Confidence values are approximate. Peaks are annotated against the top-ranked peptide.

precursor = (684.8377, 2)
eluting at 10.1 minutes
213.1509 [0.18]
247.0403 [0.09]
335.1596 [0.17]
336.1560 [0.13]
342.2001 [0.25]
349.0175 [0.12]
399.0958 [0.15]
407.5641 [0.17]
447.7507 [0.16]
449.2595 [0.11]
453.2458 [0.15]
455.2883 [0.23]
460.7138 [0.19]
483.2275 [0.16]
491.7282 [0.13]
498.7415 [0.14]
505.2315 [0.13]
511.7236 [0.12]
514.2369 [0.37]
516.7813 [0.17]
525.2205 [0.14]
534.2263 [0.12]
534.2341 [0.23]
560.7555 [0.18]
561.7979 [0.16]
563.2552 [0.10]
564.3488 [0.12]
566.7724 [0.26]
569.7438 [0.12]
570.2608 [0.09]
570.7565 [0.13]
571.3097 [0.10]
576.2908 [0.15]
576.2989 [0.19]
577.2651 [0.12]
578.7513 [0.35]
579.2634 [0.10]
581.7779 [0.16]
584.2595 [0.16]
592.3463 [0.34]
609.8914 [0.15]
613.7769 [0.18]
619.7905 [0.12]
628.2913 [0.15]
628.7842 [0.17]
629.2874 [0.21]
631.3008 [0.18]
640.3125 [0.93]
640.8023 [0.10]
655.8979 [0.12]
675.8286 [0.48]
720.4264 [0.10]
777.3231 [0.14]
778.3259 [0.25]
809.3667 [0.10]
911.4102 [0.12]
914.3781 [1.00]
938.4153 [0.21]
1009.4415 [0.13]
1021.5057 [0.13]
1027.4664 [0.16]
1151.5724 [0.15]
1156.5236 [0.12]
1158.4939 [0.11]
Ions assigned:
| m/z | ion |
|---|---|
| 777.32 | y7 |
| 914.38 | y8 |
| 1027.47 | y9 |
| 514.24 | y9++ |
| 1156.52 | y10 |
| 578.75 | y10++ |
| 628.29 | y11++ |
| 342.20 | b3 |
| 455.29 | b4 |
| 592.35 | b5 |
| 720.43 | b6 |
| 640.31 | b11++ |
| 1009.44 | y9-H2O |
| 505.23 | y9-H2O++ |
| 569.74 | y10-H2O++ |
| 619.79 | y11-NH3++ |
| 631.30 | b11-H2O++ |
| 564.35 | a5 |
| 675.83 | parent-H2O++ |
Possible sequences: {"LVELHKDGEEEA": "99%"}
Molecular formula: C58H93N15O23; Error: +2.9 ppm; Intensity explained: 45%; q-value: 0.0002; Precursor neutral mass: 1367.661 Da

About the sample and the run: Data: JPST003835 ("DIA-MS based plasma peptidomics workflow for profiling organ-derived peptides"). Sample species: Mus musculus. Experimental condition: material: pancreas; extract: endogenous peptide extract. These peptides were analyzed without prior protease digestion. Analysis was carried out on timsTOF HT.